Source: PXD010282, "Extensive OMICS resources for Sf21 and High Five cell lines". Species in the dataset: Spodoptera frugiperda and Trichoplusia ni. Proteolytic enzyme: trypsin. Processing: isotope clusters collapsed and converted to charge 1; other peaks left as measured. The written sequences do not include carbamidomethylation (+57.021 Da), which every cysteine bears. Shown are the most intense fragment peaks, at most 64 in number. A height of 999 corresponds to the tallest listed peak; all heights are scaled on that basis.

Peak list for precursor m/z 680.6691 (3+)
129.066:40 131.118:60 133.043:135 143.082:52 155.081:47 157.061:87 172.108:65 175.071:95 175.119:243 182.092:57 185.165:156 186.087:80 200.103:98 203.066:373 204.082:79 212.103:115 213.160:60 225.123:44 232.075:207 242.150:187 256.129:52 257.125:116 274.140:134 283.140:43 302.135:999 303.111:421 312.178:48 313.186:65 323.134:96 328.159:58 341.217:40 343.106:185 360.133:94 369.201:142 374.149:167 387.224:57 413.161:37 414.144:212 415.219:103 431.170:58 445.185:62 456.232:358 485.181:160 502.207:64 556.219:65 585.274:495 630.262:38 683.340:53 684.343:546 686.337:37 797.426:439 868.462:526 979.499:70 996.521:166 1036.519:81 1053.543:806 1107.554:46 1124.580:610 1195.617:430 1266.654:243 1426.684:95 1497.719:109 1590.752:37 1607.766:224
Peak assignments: 302.135 b3; 1053.543 y10; 1124.580 y11; 684.343 y6; 868.462 y8; 585.274 y5; 797.426 y7; 1195.617 y12; 303.111 internal ACA; 203.066 b2; 456.232 y4; 175.119 y1; 1266.654 y13; 1607.766 y16-H2O; 232.075 internal AC; 242.150 internal IQ; 374.149 internal ACAA; 996.521 y9; 185.165 internal VI-CO; 369.201 y3; 133.043 C(cam) immonium; 274.140 a3; 257.125 internal AGQ; 1497.719 y15; 415.219 b4; 200.103 internal QA; 175.071 a2; 1426.684 y14; 360.133 internal QAC; 1036.519 y10-NH3; 186.087 internal GQ; 204.082 internal AC-CO; 979.499 y9-NH3; 172.108 internal QA-CO; 313.186 internal IQA; 213.160 internal VI; 431.170 internal QACA; 328.159 internal AAGQ; 387.224 a4; 143.082 internal AA; 312.178 y2; 1107.554 y11-NH3; 341.217 internal VIQ; 129.066 internal AG
Sequences that fit: {"SDVIQACAAAGQALVESGHR": "99%"}
Modifications: only the fixed ones
Elemental formula: C83H138N28O30S
Precursor mass error: +0.0 ppm
Intensity explained: 86%
Bond coverage: 18 of 19
Protein's organism: Spodoptera frugiperda
Precursor neutral mass: 2038.985 Da
Stretches of unproven order: S1-D2